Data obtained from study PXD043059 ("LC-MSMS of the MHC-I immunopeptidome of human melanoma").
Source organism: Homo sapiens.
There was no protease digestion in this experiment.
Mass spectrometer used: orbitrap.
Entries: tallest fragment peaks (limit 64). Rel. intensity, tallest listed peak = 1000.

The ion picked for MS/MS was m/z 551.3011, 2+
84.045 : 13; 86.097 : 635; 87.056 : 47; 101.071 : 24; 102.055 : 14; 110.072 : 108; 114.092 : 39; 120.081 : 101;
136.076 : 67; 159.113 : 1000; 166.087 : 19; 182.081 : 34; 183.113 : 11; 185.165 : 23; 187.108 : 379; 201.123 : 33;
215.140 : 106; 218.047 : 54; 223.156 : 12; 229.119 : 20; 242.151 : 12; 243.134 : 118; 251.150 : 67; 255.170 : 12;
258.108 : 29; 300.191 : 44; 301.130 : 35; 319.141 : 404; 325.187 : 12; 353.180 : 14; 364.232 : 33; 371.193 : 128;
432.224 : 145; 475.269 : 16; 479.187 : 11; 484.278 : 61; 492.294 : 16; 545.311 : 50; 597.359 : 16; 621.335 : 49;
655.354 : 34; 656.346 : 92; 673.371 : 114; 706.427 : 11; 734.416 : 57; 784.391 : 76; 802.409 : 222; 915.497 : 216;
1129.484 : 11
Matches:
#1 SVIEQILHY (prob. 99%)
Chemical formula: C51H80N12O15
Precursor mass error: +0.9 ppm
Explained intensity: 88%
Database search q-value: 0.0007
From protein: Ubiquitin-protein ligase E3C (UBE3C, Q15386)
Residues: 193-201
Precursor neutral mass: 1100.588 Da
Marked peaks: 182.081 y1 | 319.141 y2 | 432.224 y3 | 545.311 y4 | 673.371 y5 | 802.409 y6 | 915.497 y7 | 187.108 b2 | 300.191 b3 | 301.130 y2-H2O | 656.346 y5-NH3 | 784.391 y6-H2O | 159.113 a2 | 215.140 internal-IE-CO | 223.156 internal-LH-CO | 242.151 internal-QI | 243.134 internal-IE | 251.150 internal-LH | 258.108 internal-EQ | 353.180 internal-IEQ-H2O | 364.232 internal-ILH | 371.193 internal-IEQ | 484.278 internal-IEQI | 492.294 internal-QILH | 84.045 E-H2O immonium | 86.097 L/I immonium | 101.071 Q immonium | 102.055 E immonium | 110.072 H immonium | 136.076 Y immonium